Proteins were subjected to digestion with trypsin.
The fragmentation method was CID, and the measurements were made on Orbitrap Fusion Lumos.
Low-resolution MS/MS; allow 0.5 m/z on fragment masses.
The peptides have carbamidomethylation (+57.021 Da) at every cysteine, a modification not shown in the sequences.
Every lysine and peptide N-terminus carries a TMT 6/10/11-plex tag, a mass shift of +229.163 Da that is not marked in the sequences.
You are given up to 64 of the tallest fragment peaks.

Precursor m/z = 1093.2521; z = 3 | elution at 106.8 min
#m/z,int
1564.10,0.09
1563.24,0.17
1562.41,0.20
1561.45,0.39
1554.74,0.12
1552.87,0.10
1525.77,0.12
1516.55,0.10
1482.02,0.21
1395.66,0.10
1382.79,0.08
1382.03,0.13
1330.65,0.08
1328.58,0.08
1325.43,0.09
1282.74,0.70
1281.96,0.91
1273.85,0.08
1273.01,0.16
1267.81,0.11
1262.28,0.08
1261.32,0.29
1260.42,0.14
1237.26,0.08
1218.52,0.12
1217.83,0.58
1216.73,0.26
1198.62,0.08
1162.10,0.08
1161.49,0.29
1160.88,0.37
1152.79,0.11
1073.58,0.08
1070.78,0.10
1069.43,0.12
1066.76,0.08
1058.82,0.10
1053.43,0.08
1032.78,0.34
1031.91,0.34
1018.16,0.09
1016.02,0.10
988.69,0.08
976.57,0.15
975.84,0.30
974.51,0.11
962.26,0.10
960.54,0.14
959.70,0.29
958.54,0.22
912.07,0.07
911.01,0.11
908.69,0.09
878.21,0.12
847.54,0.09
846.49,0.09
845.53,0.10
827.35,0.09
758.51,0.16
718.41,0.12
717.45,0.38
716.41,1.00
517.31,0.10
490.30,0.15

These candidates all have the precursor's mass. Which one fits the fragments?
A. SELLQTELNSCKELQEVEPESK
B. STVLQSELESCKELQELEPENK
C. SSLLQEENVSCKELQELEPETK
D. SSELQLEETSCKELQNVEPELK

B - STVLQSELESCKELQELEPENK. Ion types: b and y; matched: 0 for A, 17 for B, 3 for C and 5 for D.

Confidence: 0.99
Interpreted peaks: y2 at 490.30; b3 at 517.31; y4 at 716.41; y4 isotope at 717.45; b5 at 758.51; b6 or y5 at 845.53; b12^2 at 911.01; y6 at 958.54; b7 at 974.51; b13^2 at 975.84; y13^2 or b14^2 at 1031.91; y15^2 at 1152.79; b16^2 at 1160.88; b9-18 or y8-17 at 1198.62; b9 at 1216.73; b18^2 at 1281.96; y9 at 1328.58; b19^2 at 1330.65